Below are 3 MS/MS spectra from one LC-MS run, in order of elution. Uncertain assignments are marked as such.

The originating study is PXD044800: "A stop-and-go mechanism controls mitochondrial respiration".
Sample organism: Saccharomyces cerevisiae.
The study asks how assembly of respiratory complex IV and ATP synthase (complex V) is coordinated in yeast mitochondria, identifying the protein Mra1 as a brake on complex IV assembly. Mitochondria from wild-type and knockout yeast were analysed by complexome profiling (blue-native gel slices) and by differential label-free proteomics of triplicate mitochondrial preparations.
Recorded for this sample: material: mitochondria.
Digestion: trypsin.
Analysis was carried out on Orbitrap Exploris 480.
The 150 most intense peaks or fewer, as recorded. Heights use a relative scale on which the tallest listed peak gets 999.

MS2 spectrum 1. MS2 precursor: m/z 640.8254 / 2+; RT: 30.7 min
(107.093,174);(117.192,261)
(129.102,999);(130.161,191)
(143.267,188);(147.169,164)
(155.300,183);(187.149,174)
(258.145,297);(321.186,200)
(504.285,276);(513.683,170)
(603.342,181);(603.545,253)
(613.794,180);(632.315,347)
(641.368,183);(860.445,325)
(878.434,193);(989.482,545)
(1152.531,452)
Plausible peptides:
1. KYEQ[Deamidated]QVTQQK: 0.60
2. KYEQQ[Deamidated]VTQQK: 0.40
Ion assignments under the best match:
- y4, 504.285
- y5 +V, 603.342
- y7 +Q[Deamidated]Q, 860.445
- y8 +E, 989.482
- y9 +Y, 1152.531
- b7, 878.434
- y1-H2O, 129.102
- y2-NH3, 258.145
- prec-NH3 2+, 632.315

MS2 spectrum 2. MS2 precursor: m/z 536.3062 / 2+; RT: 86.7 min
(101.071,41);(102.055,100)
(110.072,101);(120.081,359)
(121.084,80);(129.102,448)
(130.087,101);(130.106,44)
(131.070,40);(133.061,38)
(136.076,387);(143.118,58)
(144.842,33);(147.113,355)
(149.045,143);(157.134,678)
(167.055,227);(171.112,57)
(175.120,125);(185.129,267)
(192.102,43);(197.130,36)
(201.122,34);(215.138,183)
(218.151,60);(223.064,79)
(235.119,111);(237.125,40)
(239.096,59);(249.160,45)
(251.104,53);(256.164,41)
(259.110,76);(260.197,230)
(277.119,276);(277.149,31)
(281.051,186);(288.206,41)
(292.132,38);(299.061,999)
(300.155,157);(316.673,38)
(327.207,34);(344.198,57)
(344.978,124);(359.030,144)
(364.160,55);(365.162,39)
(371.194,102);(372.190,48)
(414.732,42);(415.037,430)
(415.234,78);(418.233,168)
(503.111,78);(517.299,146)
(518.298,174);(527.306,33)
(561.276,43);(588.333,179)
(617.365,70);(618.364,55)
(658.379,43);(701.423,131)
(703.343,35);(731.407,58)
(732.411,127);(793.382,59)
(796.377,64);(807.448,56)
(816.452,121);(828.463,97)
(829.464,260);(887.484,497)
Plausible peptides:
1. AIADLAVGE[Methyl]AK: 0.90
Ion assignments:
- y1 +K, 147.113
- y2 +A, 218.151
- y4 +GE[Methyl], 418.233
- y5 +V, 517.299
- y6 +A, 588.333
- y7 +L, 701.423
- y8 +D, 816.452
- y9 +A, 887.484
- b2 +AI, 185.129
- b3 +A, 256.164
- b4 +D, 371.194
- y1-H2O, 129.102
- y1-NH3, 130.087
- y2-NH3, 201.122
- a2, 157.134
- prec-H2O 2+, 527.306
- int(IAD), 300.155
- y1-H2O M+1, 130.106

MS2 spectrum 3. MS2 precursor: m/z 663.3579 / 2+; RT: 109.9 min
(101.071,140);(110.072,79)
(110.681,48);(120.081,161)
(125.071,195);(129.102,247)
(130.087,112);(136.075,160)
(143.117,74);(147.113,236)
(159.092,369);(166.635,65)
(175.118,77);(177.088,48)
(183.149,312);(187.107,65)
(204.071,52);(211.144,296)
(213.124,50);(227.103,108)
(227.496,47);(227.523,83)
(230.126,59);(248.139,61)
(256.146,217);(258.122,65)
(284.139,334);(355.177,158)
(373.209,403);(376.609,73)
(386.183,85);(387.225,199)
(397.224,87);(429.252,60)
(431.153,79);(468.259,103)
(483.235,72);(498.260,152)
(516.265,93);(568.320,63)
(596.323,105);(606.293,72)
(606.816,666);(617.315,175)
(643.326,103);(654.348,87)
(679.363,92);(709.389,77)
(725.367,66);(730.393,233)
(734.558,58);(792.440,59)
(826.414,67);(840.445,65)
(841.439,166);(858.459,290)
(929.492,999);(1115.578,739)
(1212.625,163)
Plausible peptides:
1. LPWAQLTE[Methyl]PEK: 0.80
2. LPWAQLTEPE[Methyl]K: 0.10
Ion assignments under the best match:
- y1 +K, 147.113
- y3 +PE, 373.209
- y4 +E[Methyl], 516.265
- y5 +T, 617.315
- y6 +L, 730.393
- y7 +Q, 858.459
- y8 +A, 929.492
- y9 +W, 1115.578
- y10 +P, 1212.625
- y10 2+, 606.816
- b2 +LP, 211.144
- b3 +W, 397.224
- b4 +A, 468.259
- b5 +Q, 596.323
- y1-H2O, 129.102
- y1-NH3, 130.087
- y4-H2O, 498.260
- y7-H2O, 840.445
- y7-NH3, 841.439
- b7-H2O, 792.440
- a2, 183.149
- prec-H2O 2+, 654.348
- int(PE), 227.103
- int(PW-CO), 256.146
- int(WA), 258.122
- int(PW), 284.139
- int(PWA), 355.177
- int(WAQ), 386.183
- int(PWAQ), 483.235
- Q immonium, 101.071
- W immonium, 159.092